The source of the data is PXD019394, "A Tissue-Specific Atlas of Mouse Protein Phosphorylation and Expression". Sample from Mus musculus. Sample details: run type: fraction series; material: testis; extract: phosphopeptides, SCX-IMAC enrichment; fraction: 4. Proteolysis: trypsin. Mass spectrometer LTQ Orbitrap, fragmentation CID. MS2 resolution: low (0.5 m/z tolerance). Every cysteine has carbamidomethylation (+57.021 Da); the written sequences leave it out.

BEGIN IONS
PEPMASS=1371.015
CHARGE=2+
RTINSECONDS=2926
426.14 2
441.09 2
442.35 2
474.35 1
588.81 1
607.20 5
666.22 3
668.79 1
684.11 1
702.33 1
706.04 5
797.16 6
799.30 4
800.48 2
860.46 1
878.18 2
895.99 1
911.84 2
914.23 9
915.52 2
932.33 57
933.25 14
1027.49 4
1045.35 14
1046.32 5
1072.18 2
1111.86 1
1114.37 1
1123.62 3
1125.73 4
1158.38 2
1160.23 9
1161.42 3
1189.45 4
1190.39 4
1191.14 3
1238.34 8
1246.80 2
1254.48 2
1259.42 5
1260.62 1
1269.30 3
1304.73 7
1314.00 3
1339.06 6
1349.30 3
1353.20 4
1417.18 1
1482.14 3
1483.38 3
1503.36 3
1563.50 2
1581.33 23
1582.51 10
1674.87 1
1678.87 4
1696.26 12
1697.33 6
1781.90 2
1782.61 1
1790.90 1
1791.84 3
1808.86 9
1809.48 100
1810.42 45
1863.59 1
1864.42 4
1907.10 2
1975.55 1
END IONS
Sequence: FSEMMDHMGGDEDVDLPEVDGADDD
Assignment confidence: 99%
Explained intensity: 73% | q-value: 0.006 | Source protein: Prostaglandin E synthase 3 (Ptges3, Q9R0Q7) | Location: 123-147 | Specificity: one end was not made by the enzyme
Peak annotations: 607.20 [y6], 706.04 [y7], 914.23 [y9-H2O], 932.33 [y9], 933.25 [y9 isotope], 1045.35 [y10], 1046.32 [y10 isotope], 1160.23 [y11], 1161.42 [y11 isotope], 1238.34 [b11], 1259.42 [y12], 1260.62 [y12 isotope], 1349.30 [b12-H2O], 1482.14 [b13], 1503.36 [y14], 1581.33 [b14], 1582.51 [b14 isotope], 1696.26 [b15], 1697.33 [b15 isotope], 1809.48 [b16], 1810.42 [b16 isotope]